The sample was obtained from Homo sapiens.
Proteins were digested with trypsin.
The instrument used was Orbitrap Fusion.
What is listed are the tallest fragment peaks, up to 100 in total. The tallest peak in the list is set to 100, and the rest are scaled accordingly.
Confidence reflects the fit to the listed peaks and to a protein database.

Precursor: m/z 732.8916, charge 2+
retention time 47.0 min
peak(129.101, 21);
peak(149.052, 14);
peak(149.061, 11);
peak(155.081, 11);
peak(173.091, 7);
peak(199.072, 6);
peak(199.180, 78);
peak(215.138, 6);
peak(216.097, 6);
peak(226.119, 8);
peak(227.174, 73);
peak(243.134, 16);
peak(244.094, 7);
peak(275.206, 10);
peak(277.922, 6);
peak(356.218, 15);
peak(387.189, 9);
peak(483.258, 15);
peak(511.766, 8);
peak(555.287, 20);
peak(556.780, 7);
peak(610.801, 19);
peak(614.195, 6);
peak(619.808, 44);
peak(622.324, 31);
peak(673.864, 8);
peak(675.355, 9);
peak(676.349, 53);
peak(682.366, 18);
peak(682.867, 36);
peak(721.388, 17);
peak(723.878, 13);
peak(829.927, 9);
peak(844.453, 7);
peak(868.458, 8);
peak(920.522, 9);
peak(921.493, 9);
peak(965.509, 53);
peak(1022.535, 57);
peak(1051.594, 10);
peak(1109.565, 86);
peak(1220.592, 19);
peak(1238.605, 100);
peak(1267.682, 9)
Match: ILESGPFVSC(+58.01)VKK - 99%
Chemical formula: C66H109N15O20S
Precursor mass error: -0.5 ppm
Intensity explained: 80%
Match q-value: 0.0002
Protein's organism: Bos taurus
Peak assignments:
1238.61 y11
1109.57 y10
199.18 a2
227.17 b2
1022.54 y9
676.35 y12^2
965.51 y8
619.81 y11^2
622.32 y5
129.10 y1-H2O
555.29 y10^2
1220.59 y11-H2O
610.80 y11-H2O^2
721.39 y6
243.13 LE internal
356.22 b3
483.26 y8^2
723.88 precursor-H2O^2
155.08 GP internal
275.21 y2
387.19 LESG internal
868.46 y7
511.77 y9^2
215.14 LE-CO internal